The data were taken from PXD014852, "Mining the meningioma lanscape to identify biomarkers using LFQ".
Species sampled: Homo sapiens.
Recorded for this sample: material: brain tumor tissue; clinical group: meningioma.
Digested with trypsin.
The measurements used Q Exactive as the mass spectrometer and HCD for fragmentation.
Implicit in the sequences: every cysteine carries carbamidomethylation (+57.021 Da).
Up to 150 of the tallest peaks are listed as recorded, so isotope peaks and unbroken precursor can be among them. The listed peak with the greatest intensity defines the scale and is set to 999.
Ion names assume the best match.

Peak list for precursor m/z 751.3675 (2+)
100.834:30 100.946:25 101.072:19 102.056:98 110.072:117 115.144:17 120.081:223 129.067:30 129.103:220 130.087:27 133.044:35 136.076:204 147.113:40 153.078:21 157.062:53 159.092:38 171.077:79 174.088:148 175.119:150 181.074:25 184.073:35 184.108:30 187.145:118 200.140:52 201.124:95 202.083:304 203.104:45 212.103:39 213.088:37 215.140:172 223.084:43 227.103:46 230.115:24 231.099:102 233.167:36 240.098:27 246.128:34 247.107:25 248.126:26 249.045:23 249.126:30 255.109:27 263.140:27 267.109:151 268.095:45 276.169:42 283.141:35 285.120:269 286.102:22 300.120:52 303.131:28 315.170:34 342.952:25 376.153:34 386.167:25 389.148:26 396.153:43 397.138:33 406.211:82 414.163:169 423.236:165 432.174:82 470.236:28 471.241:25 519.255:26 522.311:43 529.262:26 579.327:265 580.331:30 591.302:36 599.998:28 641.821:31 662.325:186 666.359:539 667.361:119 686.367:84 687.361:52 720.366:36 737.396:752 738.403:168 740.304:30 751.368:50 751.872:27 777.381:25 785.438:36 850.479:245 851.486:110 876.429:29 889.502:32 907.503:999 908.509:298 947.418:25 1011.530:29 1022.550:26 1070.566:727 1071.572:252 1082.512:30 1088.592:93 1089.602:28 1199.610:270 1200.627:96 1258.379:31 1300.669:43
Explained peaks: imm(E) = 102.06 | imm(F) = 120.08 | imm(Y) = 136.08 | a2 = 174.09 | y1 = 175.12 | b2-H2O = 184.07 | b2 = 202.08 | int(TE-CO) = 203.10 | int(TE-H2O) = 213.09 | int(TE) = 231.10 | int(FT) = 249.13 | y2 = 276.17 | b3-H2O = 285.12 | b3-NH3 = 286.10 | b3 = 303.13 | int(ASGV) = 315.17 | y3-NH3 = 406.21 | b4-H2O = 414.16 | y3 = 423.24 | b4 = 432.17 | y4 = 522.31 | y5 = 579.33 | y5 13C = 580.33 | y11-H2O(2+) = 591.30 | y12-H2O(2+) = 641.82 | y6 = 666.36 | y6 13C = 667.36 | y7-NH3 = 720.37 | y7 = 737.40 | y7 13C = 738.40 | prec(2+) = 751.37 | prec(2+) 13C = 751.87 | y8 = 850.48 | y8 13C = 851.49 | y9 = 907.50 | y9 13C = 908.51 | y10 = 1070.57 | y10 13C = 1071.57 | y11 = 1199.61 | y12 = 1300.67
Peptide candidates:
* NSTEYGLASGVFTR [99%]
Modified residues: none; Calculated monoisotopic mass: 1500.7209 Da; Precursor mass error: -0.3 ppm; Bond coverage: 12 of 13; Source protein: Mitochondrial 10-formyltetrahydrofolate dehydrogenase (ALDH1L2, Q3SY69); Residues: 849-862; Peptide ends: one end was not made by the enzyme; Order taken from the database: N1-S2